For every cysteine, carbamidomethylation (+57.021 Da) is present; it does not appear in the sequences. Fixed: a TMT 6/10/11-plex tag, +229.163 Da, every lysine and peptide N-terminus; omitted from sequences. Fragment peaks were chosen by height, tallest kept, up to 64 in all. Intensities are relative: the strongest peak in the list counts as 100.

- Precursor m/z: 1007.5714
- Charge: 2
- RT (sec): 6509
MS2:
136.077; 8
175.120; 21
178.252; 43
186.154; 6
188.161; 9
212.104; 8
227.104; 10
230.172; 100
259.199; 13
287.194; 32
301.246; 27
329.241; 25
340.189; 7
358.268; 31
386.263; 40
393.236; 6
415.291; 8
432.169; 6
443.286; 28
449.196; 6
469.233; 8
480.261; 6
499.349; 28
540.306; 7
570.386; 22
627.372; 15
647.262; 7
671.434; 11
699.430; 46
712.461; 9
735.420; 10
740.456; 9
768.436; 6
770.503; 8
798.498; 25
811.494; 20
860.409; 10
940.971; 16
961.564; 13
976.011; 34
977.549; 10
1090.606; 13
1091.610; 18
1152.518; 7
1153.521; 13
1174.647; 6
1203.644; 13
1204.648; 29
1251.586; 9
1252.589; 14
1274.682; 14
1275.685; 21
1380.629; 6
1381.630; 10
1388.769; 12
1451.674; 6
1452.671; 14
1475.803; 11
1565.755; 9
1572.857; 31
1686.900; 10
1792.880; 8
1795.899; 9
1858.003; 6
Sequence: VNPSIAPELEVGVFASR [almost certain]
Modifications: only the fixed ones
Chemical formula: C88[13C]4H149N22[15N]O27
Monoisotopic mass: 2013.1098 Da
Precursor error: +9.2 ppm
Bonds covered: 9 of 16
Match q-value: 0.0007
From protein: TsaA-like domain-containing protein (Dhaf_1330, B8G268)
Residues: 70-86
Measured neutral mass: 2013.128 Da
Peak assignments: 175.120 -> y1; 230.172 -> whole tag; 301.246 -> a1; 329.241 -> b1; 415.291 -> a2; 443.286 -> b2; 480.261 -> y4; 627.372 -> b4; 712.461 -> a5; 735.420 -> y7; 740.456 -> b5; 811.494 -> b6; 977.549 -> y9; 1203.644 -> y11; 1274.682 -> y12; 1275.685 -> y12 13C

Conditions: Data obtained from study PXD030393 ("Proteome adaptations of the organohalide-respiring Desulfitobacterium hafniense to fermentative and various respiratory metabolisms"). The sample is from Desulfitobacterium hafniense DCB-2. Sample conditions: strain: DCB-2; material: cells; extract: OFF-Gel peptide fraction; fraction: 02. Digestion enzyme: trypsin. Measured on Orbitrap Fusion Lumos (HCD).